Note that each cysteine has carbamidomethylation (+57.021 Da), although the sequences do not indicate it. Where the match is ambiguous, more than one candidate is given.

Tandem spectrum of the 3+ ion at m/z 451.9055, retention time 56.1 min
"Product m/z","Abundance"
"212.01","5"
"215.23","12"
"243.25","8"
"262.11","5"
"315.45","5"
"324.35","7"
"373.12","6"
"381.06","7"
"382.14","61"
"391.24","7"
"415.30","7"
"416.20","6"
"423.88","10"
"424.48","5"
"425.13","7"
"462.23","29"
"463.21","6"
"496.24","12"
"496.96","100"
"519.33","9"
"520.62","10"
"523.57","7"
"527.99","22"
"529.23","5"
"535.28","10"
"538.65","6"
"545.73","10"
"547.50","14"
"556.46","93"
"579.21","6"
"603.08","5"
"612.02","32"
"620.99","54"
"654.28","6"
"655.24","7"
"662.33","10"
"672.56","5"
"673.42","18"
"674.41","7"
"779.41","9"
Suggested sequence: IEAHLQSIAEKD
Certainty: 0.99
Explained intensity: 43%; Backbone bonds with an ion: 8 of 11; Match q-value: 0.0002
What each peak is: 215.23 a2 | 243.25 b2 | 262.11 y2 | 373.12 y3-H2O | 391.24 y3 | 462.23 y4 | 463.21 y4 isotope | 520.62 y9 2+ | 556.46 y10 2+ | 612.02 y11-H2O 2+ | 620.99 y11 2+ | 662.33 y6 | 779.41 b7

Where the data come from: Sample species: Schizosaccharomyces pombe OY26. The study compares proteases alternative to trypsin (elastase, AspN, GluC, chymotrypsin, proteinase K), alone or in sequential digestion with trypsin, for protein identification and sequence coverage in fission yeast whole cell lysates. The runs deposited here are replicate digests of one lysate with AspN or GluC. Sample conditions: strain: oy26; material: whole cell lysate; extract: in-gel digest with GluC. Protein cleavage by Glu-C. Acquired on LTQ Orbitrap Elite with CID. Fragments were measured at unit resolution, so match them within 0.5 m/z.